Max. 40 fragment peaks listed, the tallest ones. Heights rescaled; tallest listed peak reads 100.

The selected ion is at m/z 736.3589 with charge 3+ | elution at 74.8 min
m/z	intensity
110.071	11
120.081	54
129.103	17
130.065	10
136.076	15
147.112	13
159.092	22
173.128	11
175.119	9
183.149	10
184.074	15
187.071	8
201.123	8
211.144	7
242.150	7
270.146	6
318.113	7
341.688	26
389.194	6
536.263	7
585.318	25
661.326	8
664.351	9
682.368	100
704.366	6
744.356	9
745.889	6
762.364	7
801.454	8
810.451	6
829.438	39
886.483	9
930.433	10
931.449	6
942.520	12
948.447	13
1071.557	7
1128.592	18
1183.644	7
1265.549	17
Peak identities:
147.112 y1
585.318 y5
682.368 y6
341.688 y6++
829.438 y7
942.520 y8
1071.557 y9
1128.592 y10
211.144 b2
661.326 b6
762.364 b7
948.447 b8
1265.549 b11
129.103 y1-H2O
744.356 b7-H2O
930.433 b8-H2O
183.149 a2
187.071 int(GE)
318.113 int(MGE)
389.194 int(PPGH)
536.263 int(PPGHF)
110.071 imm(H)
120.081 imm(F)
136.076 imm(Y)
159.092 imm(W)
Candidate peptides: {"LPESYATWMGEIFPPGHFK": "98%"}
Mods: none; Share of listed intensity explained: 79%; Species: Danio rerio; Residues the ladder does not order: L1-P2, E3-A6, P15-F18

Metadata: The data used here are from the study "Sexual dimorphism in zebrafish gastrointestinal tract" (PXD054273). Source species: Danio rerio. Conditions of this sample: material: gastrointestinal tract. Protein digestion was performed with trypsin. These are HCD spectra acquired on Q Exactive HF.